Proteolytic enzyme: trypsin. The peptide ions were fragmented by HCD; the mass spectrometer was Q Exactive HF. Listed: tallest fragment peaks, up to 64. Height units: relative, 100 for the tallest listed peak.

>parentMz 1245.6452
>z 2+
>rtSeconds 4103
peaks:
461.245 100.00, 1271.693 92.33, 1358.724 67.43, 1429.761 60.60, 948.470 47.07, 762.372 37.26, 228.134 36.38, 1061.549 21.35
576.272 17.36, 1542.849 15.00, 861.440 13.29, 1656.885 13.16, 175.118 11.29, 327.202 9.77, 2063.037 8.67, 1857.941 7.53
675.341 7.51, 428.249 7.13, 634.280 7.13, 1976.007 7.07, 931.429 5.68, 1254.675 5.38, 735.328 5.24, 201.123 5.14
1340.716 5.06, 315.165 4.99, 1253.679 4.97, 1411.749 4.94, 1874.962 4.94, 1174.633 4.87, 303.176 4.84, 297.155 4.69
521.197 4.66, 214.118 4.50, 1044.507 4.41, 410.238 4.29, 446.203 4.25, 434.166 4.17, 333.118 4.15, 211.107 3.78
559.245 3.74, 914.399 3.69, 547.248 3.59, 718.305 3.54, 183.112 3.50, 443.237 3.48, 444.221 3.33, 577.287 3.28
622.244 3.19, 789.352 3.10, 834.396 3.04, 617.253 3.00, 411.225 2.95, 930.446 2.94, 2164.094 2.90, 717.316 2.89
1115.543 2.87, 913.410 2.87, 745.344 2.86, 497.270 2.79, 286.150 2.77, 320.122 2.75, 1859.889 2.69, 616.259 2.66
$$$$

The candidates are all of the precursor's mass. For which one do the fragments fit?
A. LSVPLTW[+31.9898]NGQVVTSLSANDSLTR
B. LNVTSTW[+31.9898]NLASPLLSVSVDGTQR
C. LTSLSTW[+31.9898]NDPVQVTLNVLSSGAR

B, namely LNVTSTW[+31.9898]NLASPLLSVSVDGTQR. b and y ions matched: 2 for A, 23 for B and 2 for C.

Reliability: 90%
Labelled peaks: y1+ (175.118), int(VT-H2O) (183.112), int(VT) (201.123), b2-NH3+ (211.107), int(NV) (214.118), b2+ (228.134), y2-NH3+ (286.150), int(NVT-H2O) (297.155), y2+ (303.176), int(NVT) (315.165), int(TW[+31.9898]) (320.122), b3+ (327.202), int(W[+31.9898]N) (333.118), b4-H2O+ (410.238), b4-NH3+ (411.225), b4+ (428.249), int(TW[+31.9898]N) (434.166), y4-H2O+ (443.237), y4-NH3+ (444.221), int(W[+31.9898]NL) (446.203), y4+ (461.245), b5-H2O+ (497.270), int(STW[+31.9898]N) (521.197), int(TW[+31.9898]NL) (547.248), y5-NH3+ (559.245), y5+ (576.272), y6+ (675.341), y7-NH3+ (745.344), y7+ (762.372), b7+ (834.396), y8+ (861.440), y9+ (948.470), y10+ (1061.549), b10-NH3+ (1115.543), y11+ (1174.633), y12-H2O+ (1253.679), y12-NH3+ (1254.675), y12+ (1271.693), y13-H2O+ (1340.716), y13+ (1358.724), y14+ (1429.761), y15+ (1542.849), y16+ (1656.885), y17-NH3+ (1857.941), y17+ (1874.962), y18+ (1976.007), y19+ (2063.037), y20+ (2164.094)